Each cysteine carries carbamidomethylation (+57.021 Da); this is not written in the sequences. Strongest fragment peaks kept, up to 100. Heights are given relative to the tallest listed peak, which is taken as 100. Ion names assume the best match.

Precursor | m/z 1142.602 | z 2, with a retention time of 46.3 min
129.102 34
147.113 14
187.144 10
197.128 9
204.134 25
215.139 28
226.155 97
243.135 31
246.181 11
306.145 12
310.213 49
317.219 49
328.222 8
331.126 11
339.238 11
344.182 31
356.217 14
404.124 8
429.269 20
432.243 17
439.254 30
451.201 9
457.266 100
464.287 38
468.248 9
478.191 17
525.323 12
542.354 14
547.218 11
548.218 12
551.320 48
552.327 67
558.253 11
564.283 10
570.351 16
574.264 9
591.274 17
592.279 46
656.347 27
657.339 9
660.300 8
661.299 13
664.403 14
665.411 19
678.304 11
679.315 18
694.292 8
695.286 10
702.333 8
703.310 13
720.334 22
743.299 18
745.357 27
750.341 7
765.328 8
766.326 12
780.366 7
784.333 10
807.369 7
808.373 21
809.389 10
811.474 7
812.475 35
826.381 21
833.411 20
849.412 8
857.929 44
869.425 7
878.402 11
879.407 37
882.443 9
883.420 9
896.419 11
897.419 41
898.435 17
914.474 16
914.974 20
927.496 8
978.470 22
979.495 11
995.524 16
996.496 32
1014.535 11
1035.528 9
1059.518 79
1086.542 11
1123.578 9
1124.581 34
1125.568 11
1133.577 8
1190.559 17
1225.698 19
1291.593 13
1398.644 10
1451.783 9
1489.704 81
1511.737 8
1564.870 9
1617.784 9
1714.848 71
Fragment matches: y1-H2O 129.102, y1 147.113, a2 187.144, b2-H2O 197.128, y2 204.134, b2 215.139, int(PK) 226.155, int(IE) 243.135, b3-H2O 310.213, y3 317.219, b3 328.222, int(LPK) 339.238, int(TIE) 344.182, int(IEL) 356.217, int(QCD) 404.124, a4 429.269, y4 432.243, b4-H2O 439.254, b4 457.266, int(PEIQ) 468.248, a5 542.354, b5 570.351, y5-H2O 574.264, y5 592.279, int(PKPTTM) 656.347, y6-H2O 702.333, y6-NH3 703.310, y6 720.334, int(PEIQCD) 743.299, y13^2 745.357, y14^2 809.389, y7 833.411, y15-NH3^2 849.412, y15^2 857.929, y16^2 914.474, y16^2+i 914.974, y18^2 1035.528, y9 1059.518, prec-H2O^2 1133.577, y10 1190.559, b11 1225.698, y11 1291.593, b13 1451.783, y13 1489.704, b14 1564.870, y14 1617.784, y15 1714.848
Peptide candidates:
1. LTIELPKPTTMPEIQCDLGK (secure)
Molecular formula: C100H170N24O32S2
Theoretical neutral mass: 2283.1854 Da

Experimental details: The sample: run type: standard. The fragments were produced by HCD. Origin: chemical peptide synthesis.